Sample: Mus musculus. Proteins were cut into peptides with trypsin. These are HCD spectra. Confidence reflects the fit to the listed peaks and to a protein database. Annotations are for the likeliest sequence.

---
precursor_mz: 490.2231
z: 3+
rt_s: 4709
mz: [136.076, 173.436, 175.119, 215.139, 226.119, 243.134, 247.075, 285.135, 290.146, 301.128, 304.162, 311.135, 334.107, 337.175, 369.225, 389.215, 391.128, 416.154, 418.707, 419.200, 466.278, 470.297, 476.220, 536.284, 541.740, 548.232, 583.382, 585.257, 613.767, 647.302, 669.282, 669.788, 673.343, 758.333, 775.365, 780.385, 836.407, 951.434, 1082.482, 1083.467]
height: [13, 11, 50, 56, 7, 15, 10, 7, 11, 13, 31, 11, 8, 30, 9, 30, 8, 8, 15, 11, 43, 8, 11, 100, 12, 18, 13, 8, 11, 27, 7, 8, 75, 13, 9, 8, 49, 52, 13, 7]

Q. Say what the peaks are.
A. y1 at 175.119, y2 at 290.146, y3 at 389.215, y4 at 536.284, y5 at 673.343, y5²⁺ at 337.175, y6 at 836.407, y6²⁺ at 418.707, y7 at 951.434, y7²⁺ at 476.220, y8 at 1082.482, y8²⁺ at 541.740, y9²⁺ at 585.257, y10²⁺ at 613.767, b2 at 243.134, y11-H2O²⁺ at 669.282, a2 at 215.139, internal MD at 247.075, internal HF at 285.135, internal YH at 301.128, internal SMD at 334.107, internal GSMD at 391.128, internal DYH at 416.154, Imm-Y at 136.076, y11-H2O²⁺ isotope at 669.788

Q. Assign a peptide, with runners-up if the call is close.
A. LEGSMDYHFVDR
Confidence in the match: high, 99%

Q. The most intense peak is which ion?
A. Identity of m/z 536.284: y4 - the last 4 residues (FVDR), charge 1+.